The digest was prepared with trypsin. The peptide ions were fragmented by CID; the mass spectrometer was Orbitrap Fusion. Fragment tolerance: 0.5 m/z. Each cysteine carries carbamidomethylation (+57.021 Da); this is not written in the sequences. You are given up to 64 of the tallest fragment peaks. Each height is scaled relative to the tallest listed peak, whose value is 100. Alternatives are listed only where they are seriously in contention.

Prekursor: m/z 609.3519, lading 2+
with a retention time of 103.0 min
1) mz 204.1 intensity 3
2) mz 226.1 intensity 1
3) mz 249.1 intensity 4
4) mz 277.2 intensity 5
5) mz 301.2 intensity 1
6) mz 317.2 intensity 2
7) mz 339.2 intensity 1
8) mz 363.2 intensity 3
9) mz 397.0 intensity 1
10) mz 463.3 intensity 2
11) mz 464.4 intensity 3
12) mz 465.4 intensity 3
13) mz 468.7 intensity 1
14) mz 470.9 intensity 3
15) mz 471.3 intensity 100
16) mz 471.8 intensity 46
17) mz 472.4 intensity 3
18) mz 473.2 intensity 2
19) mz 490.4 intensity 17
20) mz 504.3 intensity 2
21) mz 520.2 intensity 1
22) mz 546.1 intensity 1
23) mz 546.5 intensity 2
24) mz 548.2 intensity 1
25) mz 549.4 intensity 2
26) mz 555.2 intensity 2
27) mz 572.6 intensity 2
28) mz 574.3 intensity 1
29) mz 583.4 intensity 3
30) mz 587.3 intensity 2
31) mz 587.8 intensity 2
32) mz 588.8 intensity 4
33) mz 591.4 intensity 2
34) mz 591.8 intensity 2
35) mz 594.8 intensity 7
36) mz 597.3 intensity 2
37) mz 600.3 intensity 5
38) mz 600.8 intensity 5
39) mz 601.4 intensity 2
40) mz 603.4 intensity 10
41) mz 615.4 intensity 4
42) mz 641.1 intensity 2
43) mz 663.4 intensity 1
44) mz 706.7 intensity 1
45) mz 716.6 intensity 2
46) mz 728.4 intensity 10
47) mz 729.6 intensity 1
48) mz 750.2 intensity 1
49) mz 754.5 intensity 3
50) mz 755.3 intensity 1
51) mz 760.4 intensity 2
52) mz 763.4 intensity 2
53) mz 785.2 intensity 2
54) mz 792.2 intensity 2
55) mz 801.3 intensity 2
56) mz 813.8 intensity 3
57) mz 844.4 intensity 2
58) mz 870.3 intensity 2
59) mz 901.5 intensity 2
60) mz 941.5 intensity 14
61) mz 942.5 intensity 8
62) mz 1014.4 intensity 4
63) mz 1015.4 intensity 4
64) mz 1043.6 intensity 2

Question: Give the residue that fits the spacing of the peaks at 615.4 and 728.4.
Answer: Delta = 113.0; match: leucine or isoleucine (L/I) (residue mass 113.1).

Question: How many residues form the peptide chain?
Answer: It has 10 residues.

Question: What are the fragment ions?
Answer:
490.4,y4+
603.4,y5+
941.5,y8+
471.3,y8++
277.2,b2+
615.4,b5+
728.4,b6+
600.3,precursor-H2O++
729.6,b6+ 13C
942.5,y8+ 13C

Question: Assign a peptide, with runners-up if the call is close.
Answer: LYPQLLPFAR [99%]

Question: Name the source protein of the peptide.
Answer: NADH dehydrogenase (AB1Y20_017189, A0AB34ICW0), residues 266 to 275.

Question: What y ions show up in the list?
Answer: y4, y5 and y8.